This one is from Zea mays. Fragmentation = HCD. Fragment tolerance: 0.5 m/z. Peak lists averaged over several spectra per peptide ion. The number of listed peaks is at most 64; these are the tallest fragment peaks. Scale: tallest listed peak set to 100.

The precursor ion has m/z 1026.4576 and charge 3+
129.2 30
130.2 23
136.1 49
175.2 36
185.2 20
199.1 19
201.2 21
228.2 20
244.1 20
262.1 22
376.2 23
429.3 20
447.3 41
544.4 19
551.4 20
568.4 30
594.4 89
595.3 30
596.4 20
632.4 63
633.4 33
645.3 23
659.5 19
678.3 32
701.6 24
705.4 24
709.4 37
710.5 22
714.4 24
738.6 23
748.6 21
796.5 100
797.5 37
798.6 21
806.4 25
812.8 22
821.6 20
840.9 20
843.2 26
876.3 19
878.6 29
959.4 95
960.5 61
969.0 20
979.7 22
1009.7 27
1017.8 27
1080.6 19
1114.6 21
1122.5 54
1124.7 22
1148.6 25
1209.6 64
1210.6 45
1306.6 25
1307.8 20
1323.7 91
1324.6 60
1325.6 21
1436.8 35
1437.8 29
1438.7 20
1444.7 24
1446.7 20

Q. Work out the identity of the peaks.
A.
| m/z | ion |
|---|---|
| 175.2 | y1 +R |
| 262.1 | y2 +S |
| 376.2 | y3 +N |
| 447.3 | y4 +A |
| 594.4 | y5 +F |
| 709.4 | y6 +D |
| 796.5 | y7 +S |
| 959.4 | y8 +Y |
| 1122.5 | y9 +Y |
| 1209.6 | y10 +S |
| 1323.7 | y11 +N |
| 1436.8 | y12 +L |
| 632.4 | b5 |
| 1080.6 | b9 |
| 821.6 | b15²⁺ |
| 429.3 | y4-H2O |
| 136.1 | imm(Y) |
| 595.3 | y5 M+1 |
| 633.4 | b5 M+1 |
| 710.5 | y6 M+1 |
| 797.5 | y7 M+1 |
| 960.5 | y8 M+1 |
| 1210.6 | y10 M+1 |
| 1324.6 | y11 M+1 |

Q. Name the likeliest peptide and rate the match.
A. KM[Oxidation]DQLPSYTGGDQGFLNSYYSDFANSR - 99%

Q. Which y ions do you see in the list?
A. y1, y2, y3, y4, y5, y6, y7, y8, y9, y10, y11 and y12.

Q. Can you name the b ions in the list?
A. b5, b9 and b15.